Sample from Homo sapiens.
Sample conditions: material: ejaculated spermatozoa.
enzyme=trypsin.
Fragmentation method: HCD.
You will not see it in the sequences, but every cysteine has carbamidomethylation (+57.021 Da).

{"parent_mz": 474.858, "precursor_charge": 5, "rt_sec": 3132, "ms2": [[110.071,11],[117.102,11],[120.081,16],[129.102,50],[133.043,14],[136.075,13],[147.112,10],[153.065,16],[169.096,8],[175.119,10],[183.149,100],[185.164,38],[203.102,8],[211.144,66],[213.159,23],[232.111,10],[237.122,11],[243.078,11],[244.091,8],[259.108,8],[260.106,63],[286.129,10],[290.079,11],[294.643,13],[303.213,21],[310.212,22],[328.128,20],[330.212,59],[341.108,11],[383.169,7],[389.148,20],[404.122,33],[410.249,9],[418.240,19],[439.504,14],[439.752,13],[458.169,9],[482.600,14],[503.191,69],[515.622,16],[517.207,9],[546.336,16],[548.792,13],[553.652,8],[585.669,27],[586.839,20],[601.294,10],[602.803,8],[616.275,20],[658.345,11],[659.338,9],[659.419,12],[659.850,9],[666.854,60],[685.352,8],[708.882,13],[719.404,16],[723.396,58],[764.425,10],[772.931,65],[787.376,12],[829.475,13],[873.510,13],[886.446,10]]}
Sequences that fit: {"VCENIPIVLCGNKVDIKDRK": "99%"}
Modifications: only the fixed ones
Molecular formula: C101H176N30O31S2
Calculated mass: 2369.2559 Da
Matched intensity: 74%
From protein: GTP-binding nuclear protein Ran (RAN, P62826)
Location: 111-130
Order not fixed by the main ion series: V1-C2, G11-K13, V14-D15
Fragment matches: 129.102 [y1-H2O], 133.043 [Imm-C(cam)], 147.112 [y1], 183.149 [internal IP-CO], 185.164 [internal IV-CO], 211.144 [internal IP], 213.159 [internal IV], 232.111 [a2], 244.091 [internal EN], 260.106 [b2], 290.079 [internal CE], 303.213 [y2], 310.212 [internal PIV], 330.212 [y5^2], 389.148 [b3], 404.122 [internal CEN], 418.240 [y3], 482.600 [y12^3], 503.191 [b4], 515.622 [y13^3], 517.207 [internal CENI], 546.336 [y4], 585.669 [y15^3], 586.839 [y10^2], 616.275 [b5], 658.345 [y11-NH3^2], 659.419 [y5], 666.854 [y11^2], 723.396 [y12^2], 772.931 [y13^2], 829.475 [y14^2], 873.510 [y7]